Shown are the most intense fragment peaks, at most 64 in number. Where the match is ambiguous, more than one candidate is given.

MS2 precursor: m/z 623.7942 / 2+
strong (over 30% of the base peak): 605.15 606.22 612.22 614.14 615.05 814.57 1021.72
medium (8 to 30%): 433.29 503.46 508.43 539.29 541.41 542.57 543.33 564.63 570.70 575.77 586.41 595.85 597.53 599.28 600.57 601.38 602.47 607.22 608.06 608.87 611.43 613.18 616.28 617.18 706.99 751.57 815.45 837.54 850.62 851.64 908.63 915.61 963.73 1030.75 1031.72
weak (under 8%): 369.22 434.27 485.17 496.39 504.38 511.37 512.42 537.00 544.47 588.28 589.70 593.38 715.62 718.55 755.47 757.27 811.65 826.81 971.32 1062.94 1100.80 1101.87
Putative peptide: TDDTPDVENLK
Confidence: 99%
Calculated monoisotopic mass: 1245.5725 Da
Error: +1.1 ppm
Backbone bonds with an ion: 5 of 10
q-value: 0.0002
Observed mass: 1245.574 Da
Marked peaks:
433.29	b4
434.27	b4 isotope
503.46	y4
512.42	b5-H2O
602.47	y5
615.05	precursor-H2O++
814.57	y7
815.45	y7 isotope
915.61	y8
1030.75	y9
1031.72	y9 isotope

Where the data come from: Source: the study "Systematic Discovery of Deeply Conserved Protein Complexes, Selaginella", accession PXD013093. Sample organism: Selaginella moellendorffii. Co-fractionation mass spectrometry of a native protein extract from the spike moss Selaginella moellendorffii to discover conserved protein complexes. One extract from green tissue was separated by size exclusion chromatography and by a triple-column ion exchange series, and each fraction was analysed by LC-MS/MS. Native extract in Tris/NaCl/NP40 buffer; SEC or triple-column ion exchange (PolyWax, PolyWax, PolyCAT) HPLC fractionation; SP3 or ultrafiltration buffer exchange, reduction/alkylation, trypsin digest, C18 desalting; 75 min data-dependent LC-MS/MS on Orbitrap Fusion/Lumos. Conditions of this sample: run type: fraction series; material: green tissue; extract: native protein extract, size exclusion chromatography; fraction: SEC fraction 12. Proteolysis: trypsin. Which instrument? Orbitrap Fusion Lumos. Fragments were measured at unit resolution, so match them within 0.5 m/z.